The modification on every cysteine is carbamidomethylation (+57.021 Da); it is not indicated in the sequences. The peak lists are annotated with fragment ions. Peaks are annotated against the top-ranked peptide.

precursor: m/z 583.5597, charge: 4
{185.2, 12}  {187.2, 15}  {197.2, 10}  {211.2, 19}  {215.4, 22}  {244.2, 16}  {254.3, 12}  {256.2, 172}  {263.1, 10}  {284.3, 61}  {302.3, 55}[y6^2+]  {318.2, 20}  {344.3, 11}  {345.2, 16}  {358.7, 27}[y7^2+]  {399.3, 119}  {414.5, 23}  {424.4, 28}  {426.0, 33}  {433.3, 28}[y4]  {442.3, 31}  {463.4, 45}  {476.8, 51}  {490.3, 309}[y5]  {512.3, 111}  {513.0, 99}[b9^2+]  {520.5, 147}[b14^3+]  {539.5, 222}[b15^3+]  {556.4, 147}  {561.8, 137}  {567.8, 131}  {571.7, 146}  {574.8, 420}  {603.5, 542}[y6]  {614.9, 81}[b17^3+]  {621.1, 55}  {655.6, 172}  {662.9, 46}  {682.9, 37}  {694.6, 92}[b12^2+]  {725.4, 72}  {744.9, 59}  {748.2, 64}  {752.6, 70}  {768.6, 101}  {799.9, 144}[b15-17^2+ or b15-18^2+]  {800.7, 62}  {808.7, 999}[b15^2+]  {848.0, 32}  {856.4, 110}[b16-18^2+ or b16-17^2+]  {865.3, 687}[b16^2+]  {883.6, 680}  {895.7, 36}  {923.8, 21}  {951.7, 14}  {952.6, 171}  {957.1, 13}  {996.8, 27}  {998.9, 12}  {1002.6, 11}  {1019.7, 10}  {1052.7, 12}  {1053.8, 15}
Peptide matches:
1) KLKPEDTIVTFDNGGIIGDGNK (near certain)
PTMs: none; Theoretical neutral mass: 2330.2118 Da; Precursor error: -0.9 ppm; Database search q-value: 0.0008; Source protein: DAHP synthetase-chorismate mutase (NWMN_1630, A0A0H3K927); Protein positions: 98-119; Species: Staphylococcus aureus; Measured neutral mass: 2330.210 Da; Residues whose order the peaks leave open: K1-V9, T10-D12, N13-G14, D19-K22

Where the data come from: Sampled organism(s): Staphylococcus aureus subsp. aureus str. Newman. Recorded for this sample: strain: Newman; material: cells; medium: chemically defined medium without methionine; treatment: methionine addition after methionine deprivation; dose: 10 mM methionine. The enzyme used for digestion was trypsin. Low-resolution MS/MS; allow 0.5 m/z on fragment masses.